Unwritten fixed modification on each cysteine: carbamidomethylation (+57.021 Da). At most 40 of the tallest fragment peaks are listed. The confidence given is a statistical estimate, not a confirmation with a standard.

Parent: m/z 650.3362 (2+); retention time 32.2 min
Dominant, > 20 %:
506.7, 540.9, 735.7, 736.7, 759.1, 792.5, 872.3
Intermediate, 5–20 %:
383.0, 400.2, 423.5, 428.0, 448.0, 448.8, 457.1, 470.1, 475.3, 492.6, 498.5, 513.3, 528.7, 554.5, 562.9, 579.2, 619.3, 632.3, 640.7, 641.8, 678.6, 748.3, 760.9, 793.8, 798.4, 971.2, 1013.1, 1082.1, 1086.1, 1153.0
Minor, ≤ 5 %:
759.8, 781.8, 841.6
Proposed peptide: AAADVLPEEWAK
Confidence: confident
Modifications: none | Chemical formula: C59H90N14O19 | Precursor mass error: +5.5 ppm | Share of listed intensity explained: 40% | Bonds covered: 5 of 11 | Protein match: asparagine synthase (glutamine-hydrolyzing) (C8U37_106129, A0A2T5IMF6) | Organism: Trichococcus patagoniensis | Measured neutral mass: 1298.658 Da
Ions assigned: {"y6": 759.1, "y7": 872.3, "y8": 971.2, "y10++": 579.2, "b5": 428.0, "b6": 540.9, "b10": 1082.1, "a5": 400.2}

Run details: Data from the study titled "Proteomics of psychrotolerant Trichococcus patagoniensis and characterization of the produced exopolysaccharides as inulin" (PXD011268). The sample material stems from Trichococcus patagoniensis. The sample: strain: DSM 18806T; material: cells; treatment: growth at 30 °C; extract: French press lysate, in-gel tryptic digest; fraction: gel slice a. The protein sample was treated with trypsin for digestion. Instrument = LTQ Orbitrap; fragmentation = CID. Fragment m/z values are accurate only to about 0.5.